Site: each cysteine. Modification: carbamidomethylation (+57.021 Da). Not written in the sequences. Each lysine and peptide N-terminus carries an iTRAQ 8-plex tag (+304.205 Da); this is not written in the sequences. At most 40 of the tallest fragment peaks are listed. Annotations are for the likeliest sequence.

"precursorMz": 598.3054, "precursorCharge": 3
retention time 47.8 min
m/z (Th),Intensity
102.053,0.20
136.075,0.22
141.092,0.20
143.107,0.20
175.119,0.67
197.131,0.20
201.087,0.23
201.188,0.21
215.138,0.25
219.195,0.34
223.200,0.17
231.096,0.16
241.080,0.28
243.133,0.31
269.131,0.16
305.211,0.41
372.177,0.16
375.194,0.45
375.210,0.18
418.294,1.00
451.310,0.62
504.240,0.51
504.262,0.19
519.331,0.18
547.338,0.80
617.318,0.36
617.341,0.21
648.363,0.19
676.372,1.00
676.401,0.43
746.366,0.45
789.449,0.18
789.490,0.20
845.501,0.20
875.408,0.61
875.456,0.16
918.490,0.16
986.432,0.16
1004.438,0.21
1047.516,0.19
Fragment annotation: y1 +R 175.119; y3 +AE 375.194; y4 +E 504.240; y5 +L 617.318; y6 +E 746.366; y7 +E 875.408; y8 +E 1004.438; b1 +I 418.294; b2 +E 547.338; b3 +E 676.372; y8-18 986.432; int. EA 201.087; int. EL-28 215.138; int. EL 243.133; int. EEL 372.177; imm. E 102.053; intact tag 305.211
First choice: IEELEEELEAER (weak) or IEELEEEIEAER (weak)
The I/L forms fit the peaks equally well.
Measured neutral mass: 1791.894 Da

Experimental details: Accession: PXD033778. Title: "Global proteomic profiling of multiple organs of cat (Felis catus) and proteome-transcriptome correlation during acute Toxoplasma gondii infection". The origin of the sample is Felis catus. The sample: time: 7 days post-infection. Digestion protease: trypsin. These spectra were measured on TripleTOF 5600.